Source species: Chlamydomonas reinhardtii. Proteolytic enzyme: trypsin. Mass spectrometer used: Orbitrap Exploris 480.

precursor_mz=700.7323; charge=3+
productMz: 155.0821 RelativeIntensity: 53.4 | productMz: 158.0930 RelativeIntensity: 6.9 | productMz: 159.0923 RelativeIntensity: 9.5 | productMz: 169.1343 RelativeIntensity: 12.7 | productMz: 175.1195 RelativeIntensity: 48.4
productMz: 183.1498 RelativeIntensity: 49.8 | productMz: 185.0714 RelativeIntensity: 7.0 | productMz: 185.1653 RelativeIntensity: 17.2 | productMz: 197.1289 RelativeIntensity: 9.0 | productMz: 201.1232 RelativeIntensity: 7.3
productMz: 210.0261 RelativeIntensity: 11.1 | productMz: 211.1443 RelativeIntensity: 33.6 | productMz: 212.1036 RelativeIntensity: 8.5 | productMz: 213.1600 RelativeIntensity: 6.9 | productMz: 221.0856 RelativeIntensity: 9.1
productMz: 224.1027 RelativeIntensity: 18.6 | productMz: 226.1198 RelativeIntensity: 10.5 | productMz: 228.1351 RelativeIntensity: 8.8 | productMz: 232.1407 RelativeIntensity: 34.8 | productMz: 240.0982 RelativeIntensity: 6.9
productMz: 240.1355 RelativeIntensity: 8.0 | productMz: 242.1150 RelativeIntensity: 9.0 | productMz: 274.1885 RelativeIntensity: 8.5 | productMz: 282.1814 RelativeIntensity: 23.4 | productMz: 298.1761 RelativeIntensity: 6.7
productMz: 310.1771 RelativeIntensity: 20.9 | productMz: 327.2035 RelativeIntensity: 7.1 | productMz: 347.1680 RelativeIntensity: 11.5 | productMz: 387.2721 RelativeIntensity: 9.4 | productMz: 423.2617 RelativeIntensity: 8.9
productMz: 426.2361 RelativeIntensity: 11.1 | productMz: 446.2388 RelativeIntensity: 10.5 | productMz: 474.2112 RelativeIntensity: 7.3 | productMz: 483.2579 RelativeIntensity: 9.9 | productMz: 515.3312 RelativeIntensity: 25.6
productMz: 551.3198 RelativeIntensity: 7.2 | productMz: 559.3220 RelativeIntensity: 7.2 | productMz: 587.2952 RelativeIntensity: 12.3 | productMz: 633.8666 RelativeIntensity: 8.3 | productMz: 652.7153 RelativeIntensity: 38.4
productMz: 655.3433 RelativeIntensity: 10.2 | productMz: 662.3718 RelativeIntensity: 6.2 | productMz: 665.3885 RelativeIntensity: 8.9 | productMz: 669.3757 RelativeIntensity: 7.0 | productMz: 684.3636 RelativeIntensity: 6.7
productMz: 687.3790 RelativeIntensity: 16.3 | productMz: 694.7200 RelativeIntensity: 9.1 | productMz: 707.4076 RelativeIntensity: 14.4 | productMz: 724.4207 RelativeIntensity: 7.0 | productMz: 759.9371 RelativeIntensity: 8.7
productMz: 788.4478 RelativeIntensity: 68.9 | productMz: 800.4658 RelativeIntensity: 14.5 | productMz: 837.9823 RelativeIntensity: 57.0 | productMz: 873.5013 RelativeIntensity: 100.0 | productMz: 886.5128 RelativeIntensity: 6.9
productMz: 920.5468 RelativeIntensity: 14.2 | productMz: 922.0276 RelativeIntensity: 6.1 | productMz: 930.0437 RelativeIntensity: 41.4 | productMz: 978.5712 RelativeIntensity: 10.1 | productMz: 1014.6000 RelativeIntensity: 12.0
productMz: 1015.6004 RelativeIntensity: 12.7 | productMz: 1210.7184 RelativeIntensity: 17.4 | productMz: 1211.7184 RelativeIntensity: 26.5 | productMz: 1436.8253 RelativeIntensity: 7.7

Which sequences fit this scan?
GSPLAVGAEIVRKDGVGALYK
Assignment confidence: almost certain

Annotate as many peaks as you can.
224.1027	b3-18
228.1351	int. AVG
242.1150	b3
282.1814	int. PLA
298.1761	int. SPL
310.1771	y2
423.2617	y3
426.2361	b5
551.3198	y5
652.7153	y19^3+
707.4076	y7
724.4207	y13^2+
759.9371	y14^2+
788.4478	y15^2+
837.9823	y16^2+
873.5013	y17^2+
930.0437	y18^2+
978.5712	y19^2+